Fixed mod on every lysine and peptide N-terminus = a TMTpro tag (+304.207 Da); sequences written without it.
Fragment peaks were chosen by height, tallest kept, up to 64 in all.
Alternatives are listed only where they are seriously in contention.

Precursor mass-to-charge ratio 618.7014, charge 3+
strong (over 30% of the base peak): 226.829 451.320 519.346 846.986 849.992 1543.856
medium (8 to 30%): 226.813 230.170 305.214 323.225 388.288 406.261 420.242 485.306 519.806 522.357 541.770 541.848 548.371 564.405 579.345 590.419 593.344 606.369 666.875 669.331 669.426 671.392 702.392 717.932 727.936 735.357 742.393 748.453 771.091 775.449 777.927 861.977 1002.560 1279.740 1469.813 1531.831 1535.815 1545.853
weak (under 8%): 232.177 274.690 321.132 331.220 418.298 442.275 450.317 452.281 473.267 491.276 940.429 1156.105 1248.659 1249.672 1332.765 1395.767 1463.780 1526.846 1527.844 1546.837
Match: DKGEFFAK
ID confidence: 99%
Elemental formula: C68[13C]21H139N13[15N]6O22
Monoisotopic mass: 1853.0869 Da
Share of listed intensity explained: 20%
Bonds covered: 7 of 7
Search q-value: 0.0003
Measured neutral mass: 1853.082 Da
Explained peaks:
451.320 y1
522.357 y2
669.426 y3
473.267 y5++
1002.560 y6
717.932 y7++
420.242 b1
519.806 b4++
593.344 b5++
666.875 b6++
702.392 b7++
305.214 whole tag

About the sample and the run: The proteins underwent trypsin digestion. Instrument: Orbitrap Fusion Lumos.